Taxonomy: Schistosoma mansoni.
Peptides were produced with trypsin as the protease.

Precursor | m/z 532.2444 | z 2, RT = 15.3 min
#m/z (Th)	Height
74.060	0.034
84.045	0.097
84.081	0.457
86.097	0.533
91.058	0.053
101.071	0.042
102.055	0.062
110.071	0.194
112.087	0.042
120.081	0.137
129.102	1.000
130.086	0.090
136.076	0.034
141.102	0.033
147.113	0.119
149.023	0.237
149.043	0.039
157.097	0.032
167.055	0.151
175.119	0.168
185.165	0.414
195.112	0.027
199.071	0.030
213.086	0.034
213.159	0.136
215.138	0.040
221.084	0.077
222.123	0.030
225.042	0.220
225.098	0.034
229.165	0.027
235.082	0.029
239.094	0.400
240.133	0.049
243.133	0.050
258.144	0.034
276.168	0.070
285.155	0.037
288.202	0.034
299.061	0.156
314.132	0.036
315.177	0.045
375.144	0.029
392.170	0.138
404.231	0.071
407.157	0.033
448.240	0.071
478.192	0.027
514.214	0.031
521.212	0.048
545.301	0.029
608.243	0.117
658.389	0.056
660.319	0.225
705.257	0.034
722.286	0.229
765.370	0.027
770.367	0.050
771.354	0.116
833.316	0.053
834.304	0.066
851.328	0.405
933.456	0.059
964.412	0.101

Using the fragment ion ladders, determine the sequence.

Precursor: m/z 532.2444; charge: 2+; neutral mass: 1062.474 Da.

y ladder (C-terminus first), start = water + proton (19.018):
y1 175.119: +156.101 = R
y3 392.170: +217.051 = a gap consistent with C(+57.02) + G
y4 521.212: +129.042 = E
y5 608.243: +87.031 = S
y6 722.286: +114.043 = N
y7 851.328: +129.042 = E
y8 964.412: +113.084 = L/I
Going from the last y ion to the whole peptide (MH+): 99.07 = V

These singly charged ions give only part of the sequence: VLENSE[217.051]R. L = Leu or Ile.

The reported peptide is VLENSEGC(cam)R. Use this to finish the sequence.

GC(cam) weighs 217.052, for the gap of 217.051.
The peptide's calculated mass is 1062.476 Da.

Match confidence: 99%
Matched peaks:
84.05  immonium E-H2O
86.10  immonium L/I
102.06  immonium E
112.09  immonium R-NH3
175.12  y1
185.17  a2
213.16  b2
375.14  y3-NH3
392.17  y3
521.21  y4
608.24  y5
705.26  y6-NH3
722.29  y6
833.32  y7-H2O
834.30  y7-NH3
851.33  y7
964.41  y8